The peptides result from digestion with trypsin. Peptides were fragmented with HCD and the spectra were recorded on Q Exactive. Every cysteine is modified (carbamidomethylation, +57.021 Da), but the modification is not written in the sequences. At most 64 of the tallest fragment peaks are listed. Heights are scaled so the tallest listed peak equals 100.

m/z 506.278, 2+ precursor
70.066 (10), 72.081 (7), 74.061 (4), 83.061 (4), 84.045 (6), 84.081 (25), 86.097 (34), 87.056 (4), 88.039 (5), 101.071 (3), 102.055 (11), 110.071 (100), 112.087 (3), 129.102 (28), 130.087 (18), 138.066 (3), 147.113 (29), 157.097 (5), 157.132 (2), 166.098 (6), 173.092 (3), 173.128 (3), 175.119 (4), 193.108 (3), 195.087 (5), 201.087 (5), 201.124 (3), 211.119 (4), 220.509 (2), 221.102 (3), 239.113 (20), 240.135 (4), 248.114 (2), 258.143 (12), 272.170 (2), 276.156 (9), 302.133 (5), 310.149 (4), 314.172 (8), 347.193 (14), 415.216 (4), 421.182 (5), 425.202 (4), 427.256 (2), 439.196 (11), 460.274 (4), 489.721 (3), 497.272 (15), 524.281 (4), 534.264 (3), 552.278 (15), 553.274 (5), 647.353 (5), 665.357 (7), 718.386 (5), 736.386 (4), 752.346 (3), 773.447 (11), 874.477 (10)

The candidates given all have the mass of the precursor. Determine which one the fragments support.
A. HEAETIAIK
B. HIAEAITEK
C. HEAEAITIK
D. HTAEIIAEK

Answer: D (HTAEIIAEK). Matched ions (b and y): 3 for A, 4 for B, 3 for C and 12 for D.

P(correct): 0.99
Fragment assignments:
ion	m/z
imm. T	74.061
imm. E-H2O	84.045
imm. K-NH3	84.081
imm. L/I	86.097
imm. E	102.055
imm. H	110.071
y(1)-H2O	129.102
y(1)-NH3	130.087
y(1)	147.113
int(TA)	173.092
int(AE)	201.087
a(2)	211.119
b(2)-H2O	221.102
b(2)	239.113
y(2)-H2O	258.143
y(2)	276.156
int(TAE)	302.133
b(3)	310.149
int(AEI)	314.172
y(3)	347.193
int(TAEI)	415.216
b(4)-H2O	421.182
int(AEII)	427.256
b(4)	439.196
y(4)	460.274
parent-H2O^2	497.272
a(5)	524.281
b(5)-H2O	534.264
b(5)	552.278
b(6)-H2O	647.353
b(6)	665.357
b(7)-H2O	718.386
b(7)	736.386
y(7)	773.447
y(8)	874.477